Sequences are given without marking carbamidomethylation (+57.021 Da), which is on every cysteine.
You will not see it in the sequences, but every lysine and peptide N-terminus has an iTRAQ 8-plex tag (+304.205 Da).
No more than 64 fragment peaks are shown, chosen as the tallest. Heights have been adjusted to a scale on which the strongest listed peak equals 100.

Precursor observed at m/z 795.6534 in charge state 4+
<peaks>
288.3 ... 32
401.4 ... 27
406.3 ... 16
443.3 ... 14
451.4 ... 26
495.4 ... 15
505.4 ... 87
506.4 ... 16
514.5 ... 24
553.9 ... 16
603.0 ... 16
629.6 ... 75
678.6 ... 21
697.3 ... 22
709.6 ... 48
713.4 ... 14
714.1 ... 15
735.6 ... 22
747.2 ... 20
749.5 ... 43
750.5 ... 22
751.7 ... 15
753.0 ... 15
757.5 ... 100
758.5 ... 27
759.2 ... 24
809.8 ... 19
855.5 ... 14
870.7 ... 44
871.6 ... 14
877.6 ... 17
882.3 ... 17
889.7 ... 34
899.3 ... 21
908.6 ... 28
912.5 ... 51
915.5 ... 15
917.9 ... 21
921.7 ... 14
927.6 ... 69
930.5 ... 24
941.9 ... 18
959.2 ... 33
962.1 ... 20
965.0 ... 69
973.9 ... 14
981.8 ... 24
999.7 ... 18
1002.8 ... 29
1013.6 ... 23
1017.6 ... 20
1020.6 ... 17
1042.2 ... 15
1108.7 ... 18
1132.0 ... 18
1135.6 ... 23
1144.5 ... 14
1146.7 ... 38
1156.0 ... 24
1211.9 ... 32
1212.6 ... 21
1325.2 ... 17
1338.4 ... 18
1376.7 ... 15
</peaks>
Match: TVPFYSGSNCVTSEFEEAIQDIILR (confidence 0.99)
Mods: only the fixed ones
Chemical formula: C134[13C]7H219N34[15N]O46S
Calculated mass: 3178.5799 Da
Mass error: +1.4 ppm
Explained intensity: 49%
Backbone bonds with an ion: 14 of 24
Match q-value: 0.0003
Protein match: BAG family molecular chaperone regulator 5 (Bag5, Q5QJC9)
Residues the ladder does not order: P3-F4, G7-N9, V11-T12, S13-A18, L24-R25
Fragment ions: y2+ 288.3; y3+ 401.4; b1+ 406.3; b2+ 505.4; b2+ isotope 506.4; y4+ 514.5; y5+ 629.6; b10++ 709.6; b4+ 749.5; b4+ isotope 750.5; y6+ 757.5; y6+ isotope 758.5; b12++ 809.8; y7+ 870.7; y7+ isotope 871.6; y15++ 882.3; b14-H2O++ 908.6; b5+ 912.5; y16++ 962.1; b6+ 999.7; b18-H2O++ 1146.7; b18++ 1156.0; b19++ 1211.9; y23++ 1338.4

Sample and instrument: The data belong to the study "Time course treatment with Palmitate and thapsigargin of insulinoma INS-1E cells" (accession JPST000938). In terms of species, the sample is from Rattus rattus. Sample conditions: material: INS-1E insulinoma cells; strain: INS-1E. Proteolytic enzyme: trypsin. The mass spectrometer used was LTQ Orbitrap Velos, with CID as the fragmentation method. Fragments were measured at unit resolution, so match them within 0.5 m/z.